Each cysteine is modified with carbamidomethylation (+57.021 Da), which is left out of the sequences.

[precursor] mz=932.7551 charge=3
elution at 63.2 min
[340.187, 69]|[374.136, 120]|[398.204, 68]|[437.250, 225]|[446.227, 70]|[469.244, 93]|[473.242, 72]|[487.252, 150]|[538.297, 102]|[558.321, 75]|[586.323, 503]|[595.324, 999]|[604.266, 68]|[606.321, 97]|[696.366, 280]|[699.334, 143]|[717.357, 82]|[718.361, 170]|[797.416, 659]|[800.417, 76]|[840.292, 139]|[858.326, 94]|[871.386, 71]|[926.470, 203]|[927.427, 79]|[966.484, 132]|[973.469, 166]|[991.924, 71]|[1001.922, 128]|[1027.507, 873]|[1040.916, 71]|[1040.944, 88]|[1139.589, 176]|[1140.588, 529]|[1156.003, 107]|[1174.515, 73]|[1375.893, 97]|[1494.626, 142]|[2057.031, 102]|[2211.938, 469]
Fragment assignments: 437.25 y3 +YVR, 538.30 y4 +T, 595.32 y5 +G, 696.37 y6 +T, 797.42 y7 +T, 926.47 y8 +E, 1027.51 y9 +T, 1140.59 y10 +L, 606.32 y11++ +A, 487.25 b5, 586.32 b6 +V, 717.36 b7 +M, 398.20 b4-H2O, 469.24 b5-H2O, 871.39 b9-H2O
Rank 1: LSNTAVMGDYNGSDCALTETTGTYVR
Est. probability: 90%
Other candidates: nothing close
Mods: only the fixed ones | Molecular formula: C115H182N32O45S2 | Matched intensity: 62% | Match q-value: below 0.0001 | Protein match: Lipocalin-like domain-containing protein (SAMN05444388_102407, A0A1M5J6U0) | Order not fixed by the main ion series: L1-A5, G8-C15, Y24-R26

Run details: Sample source (organism): Flavobacterium johnsoniae. Sample details: medium: CYE medium. Proteolysis: trypsin. The instrument used was timsTOF Pro.